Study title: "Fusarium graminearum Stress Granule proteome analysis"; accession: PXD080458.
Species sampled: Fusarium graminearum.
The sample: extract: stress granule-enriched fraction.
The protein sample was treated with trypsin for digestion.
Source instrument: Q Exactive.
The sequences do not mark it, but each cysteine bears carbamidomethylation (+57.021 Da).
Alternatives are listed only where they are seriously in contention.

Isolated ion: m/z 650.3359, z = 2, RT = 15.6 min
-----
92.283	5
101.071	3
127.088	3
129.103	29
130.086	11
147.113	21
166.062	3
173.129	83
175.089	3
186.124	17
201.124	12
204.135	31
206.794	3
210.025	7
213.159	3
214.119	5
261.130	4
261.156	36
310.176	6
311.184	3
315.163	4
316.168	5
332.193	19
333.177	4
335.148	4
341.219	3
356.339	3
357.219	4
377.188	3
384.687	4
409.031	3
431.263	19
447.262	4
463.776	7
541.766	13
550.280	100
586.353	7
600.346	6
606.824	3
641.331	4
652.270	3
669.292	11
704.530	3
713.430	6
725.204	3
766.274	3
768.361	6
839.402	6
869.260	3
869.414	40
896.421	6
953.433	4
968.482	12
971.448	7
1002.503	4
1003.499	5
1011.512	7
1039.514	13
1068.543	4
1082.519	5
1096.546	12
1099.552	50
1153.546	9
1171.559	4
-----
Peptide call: SIPGRGEGDVAGGK - near certain, 99%
Chemical formula: C53H90N18O20
Calculated monoisotopic mass: 1298.6579 Da
Matched intensity: 74%
Precursor neutral mass: 1298.657 Da
Order taken from the database: G4-D9
Peak assignments: 129.103: y1-H2O; 130.086: y1-NH3; 147.113: y1; 173.129: a2; 186.124: y2-H2O; 201.124: b2; 204.135: y2; 261.156: y3; 311.184: int. PGR; 332.193: y4; 431.263: y5; 541.766: y12-NH3 2+; 550.280: y12 2+; 606.824: y13 2+; 641.331: precursor-H2O 2+; 869.414: b9; 968.482: b10; 1002.503: y11; 1003.499: y11 iso1; 1039.514: b11; 1068.543: a12; 1082.519: y12-NH3; 1096.546: b12; 1099.552: y12